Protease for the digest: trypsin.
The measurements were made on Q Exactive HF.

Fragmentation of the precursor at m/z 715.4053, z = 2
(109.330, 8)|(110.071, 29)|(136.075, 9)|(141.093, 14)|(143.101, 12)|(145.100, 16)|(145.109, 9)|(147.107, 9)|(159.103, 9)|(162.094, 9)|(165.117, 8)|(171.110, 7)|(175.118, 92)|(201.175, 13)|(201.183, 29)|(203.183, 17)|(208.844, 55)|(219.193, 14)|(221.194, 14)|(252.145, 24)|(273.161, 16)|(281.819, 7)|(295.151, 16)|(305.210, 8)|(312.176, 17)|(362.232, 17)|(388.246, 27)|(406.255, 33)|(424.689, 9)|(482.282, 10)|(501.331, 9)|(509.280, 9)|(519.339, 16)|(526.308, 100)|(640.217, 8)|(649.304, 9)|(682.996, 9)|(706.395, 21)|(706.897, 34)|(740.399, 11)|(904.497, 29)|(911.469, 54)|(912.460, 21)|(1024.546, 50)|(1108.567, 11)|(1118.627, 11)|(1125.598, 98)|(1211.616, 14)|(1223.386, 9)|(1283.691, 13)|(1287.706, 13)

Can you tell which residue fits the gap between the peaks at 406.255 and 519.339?
Here the gap is 113.084, a match for leucine or isoleucine (L/I) with its residue mass of 113.084.

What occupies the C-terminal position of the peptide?
Arginine, symbol R.

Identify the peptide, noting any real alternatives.
1. (itraq8)-TLGNVDTLHR [99%]

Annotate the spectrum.
- 110.071: imm. H
- 171.110: internal-LG
- 175.118: y1
- 295.151: y2-17
- 305.210: intact tag
- 312.176: y2
- 406.255: b1
- 501.331: b2-18
- 509.280: y4-17
- 519.339: b2
- 526.308: y4
- 706.395: precursor-18^2+
- 706.897: precursor-17^2+
- 740.399: y6
- 904.497: b6
- 911.469: y8
- 1024.546: y9
- 1118.627: b8